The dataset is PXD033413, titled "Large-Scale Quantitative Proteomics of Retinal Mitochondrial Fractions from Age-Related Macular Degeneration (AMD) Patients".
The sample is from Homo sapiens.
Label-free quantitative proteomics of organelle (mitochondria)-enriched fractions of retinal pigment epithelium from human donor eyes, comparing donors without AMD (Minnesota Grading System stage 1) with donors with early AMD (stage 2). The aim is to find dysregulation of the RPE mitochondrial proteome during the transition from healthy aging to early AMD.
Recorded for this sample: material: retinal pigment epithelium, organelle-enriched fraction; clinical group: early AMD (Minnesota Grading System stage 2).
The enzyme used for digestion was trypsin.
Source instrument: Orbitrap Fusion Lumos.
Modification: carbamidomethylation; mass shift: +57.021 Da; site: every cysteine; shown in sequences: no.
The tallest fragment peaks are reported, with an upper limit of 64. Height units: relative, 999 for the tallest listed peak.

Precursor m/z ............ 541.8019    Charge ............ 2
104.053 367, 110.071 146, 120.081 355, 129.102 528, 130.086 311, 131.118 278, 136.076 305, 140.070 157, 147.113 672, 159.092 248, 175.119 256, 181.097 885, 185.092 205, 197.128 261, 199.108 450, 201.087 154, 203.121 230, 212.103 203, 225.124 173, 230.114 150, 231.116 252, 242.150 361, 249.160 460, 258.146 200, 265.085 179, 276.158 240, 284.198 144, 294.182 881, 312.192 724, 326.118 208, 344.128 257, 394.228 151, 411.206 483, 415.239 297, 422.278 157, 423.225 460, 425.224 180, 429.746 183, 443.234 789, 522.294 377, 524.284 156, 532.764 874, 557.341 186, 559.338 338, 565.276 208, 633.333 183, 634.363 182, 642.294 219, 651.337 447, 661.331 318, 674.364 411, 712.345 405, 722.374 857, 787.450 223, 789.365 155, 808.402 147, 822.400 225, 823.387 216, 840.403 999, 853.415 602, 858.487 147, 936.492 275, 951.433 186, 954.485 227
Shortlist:
1) [Gln->pyro-Glu]-QLALDHFKK (very high, 99%)
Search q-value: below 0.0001; Source protein: Atlastin-3 (ATL3, Q6DD88); Observed mass: 1081.589 Da; Order not fixed by the main ion series: Q1-L2
Labelled peaks: 147.113 y1+, 422.278 y3+, 559.338 y4+, 674.364 y5+, 787.450 y6+, 394.228 y6++, 858.487 y7+, 429.746 y7++, 225.124 b2+, 661.331 b6+, 808.402 b7+, 936.492 b8+, 129.102 y1-H2O+, 130.086 y1-NH3+, 197.128 a2+, 633.333 a6+, 110.071 immonium H, 120.081 immonium F
Likely interfering peptide: QTMAEVFEK (2+, m/z 541.76): 230.114 b2+, 276.158 y2+, 423.225 y3+, 522.294 y4+, 651.337 y5+, 722.374 y6+, 853.415 y7+